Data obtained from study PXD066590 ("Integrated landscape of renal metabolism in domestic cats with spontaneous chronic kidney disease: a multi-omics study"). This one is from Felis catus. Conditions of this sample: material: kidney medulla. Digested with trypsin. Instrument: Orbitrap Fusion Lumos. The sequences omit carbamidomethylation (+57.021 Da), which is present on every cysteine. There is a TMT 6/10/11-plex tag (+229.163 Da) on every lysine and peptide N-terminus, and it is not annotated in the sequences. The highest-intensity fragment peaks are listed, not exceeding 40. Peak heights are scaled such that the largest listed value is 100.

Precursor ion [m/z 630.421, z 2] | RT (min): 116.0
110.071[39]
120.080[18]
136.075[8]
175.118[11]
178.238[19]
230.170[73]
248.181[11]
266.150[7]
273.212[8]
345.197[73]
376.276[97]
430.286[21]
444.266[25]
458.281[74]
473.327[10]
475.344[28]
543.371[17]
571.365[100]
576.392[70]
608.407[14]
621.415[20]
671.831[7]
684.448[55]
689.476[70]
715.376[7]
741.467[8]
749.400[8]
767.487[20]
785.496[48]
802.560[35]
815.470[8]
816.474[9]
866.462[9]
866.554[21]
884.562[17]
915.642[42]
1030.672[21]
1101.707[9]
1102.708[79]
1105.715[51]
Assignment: DIILTVK (99%)
Mods: only the fixed ones
Theoretical neutral mass: 1258.8266 Da
Matched intensity: 69%
Cleavages seen: 6 of 6
Measured neutral mass: 1258.827 Da
Stretches of unproven order: none
Annotated peaks:
571.365 b3+
376.276 y1+
458.281 b2+
345.197 b1+
230.170 whole tag
576.392 y3+
689.476 y4+
684.448 b4+
785.496 b5+
915.642 y6+
802.560 y5+
475.344 y2+
866.554 b6-H2O+
430.286 a2+
621.415 prec-H2O++
767.487 b5-H2O+
543.371 a3+
884.562 b6+